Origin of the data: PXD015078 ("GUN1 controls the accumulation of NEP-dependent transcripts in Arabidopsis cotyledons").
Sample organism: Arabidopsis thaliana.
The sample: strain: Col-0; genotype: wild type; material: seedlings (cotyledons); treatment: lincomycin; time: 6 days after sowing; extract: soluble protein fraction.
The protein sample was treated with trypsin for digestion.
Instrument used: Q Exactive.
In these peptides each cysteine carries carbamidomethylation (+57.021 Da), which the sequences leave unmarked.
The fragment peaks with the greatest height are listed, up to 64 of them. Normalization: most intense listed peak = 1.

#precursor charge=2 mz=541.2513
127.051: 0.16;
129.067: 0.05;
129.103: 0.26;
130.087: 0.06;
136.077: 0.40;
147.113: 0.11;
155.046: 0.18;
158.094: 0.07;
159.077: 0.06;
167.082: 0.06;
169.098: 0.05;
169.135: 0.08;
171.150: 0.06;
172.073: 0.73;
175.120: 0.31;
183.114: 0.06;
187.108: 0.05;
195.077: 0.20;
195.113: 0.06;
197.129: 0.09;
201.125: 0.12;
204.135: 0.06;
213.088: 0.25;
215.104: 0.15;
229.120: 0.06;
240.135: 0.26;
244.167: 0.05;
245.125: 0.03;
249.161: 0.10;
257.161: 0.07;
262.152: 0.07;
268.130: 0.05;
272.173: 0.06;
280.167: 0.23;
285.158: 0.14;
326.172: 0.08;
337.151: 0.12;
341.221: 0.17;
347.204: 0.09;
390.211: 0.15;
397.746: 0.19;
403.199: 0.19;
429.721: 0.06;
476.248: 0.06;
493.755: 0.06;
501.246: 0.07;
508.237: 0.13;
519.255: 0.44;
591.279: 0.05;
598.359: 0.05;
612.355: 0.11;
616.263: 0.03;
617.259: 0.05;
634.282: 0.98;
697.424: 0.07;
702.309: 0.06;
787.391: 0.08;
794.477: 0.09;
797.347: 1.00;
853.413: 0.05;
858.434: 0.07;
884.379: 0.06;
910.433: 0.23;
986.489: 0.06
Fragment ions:
175.120 → y1
262.152 → y2
390.211 → y3
519.255 → y4
634.282 → y5
797.347 → y6
910.433 → y7
172.073 → b2
285.158 → b3
158.094 → y1-NH3
245.125 → y2-NH3
501.246 → y4-H2O
617.259 → y5-NH3
155.046 → b2-NH3
268.130 → b3-NH3
257.161 → a3
136.077 → Y immonium
Assignment: GNLYDEQSR, 99%
Elemental formula: C44H68N14O18; Calculated mass: 1080.4836 Da; Error: +4.1 ppm; Precursor neutral mass: 1080.488 Da; Residues whose order the peaks leave open: G1-N2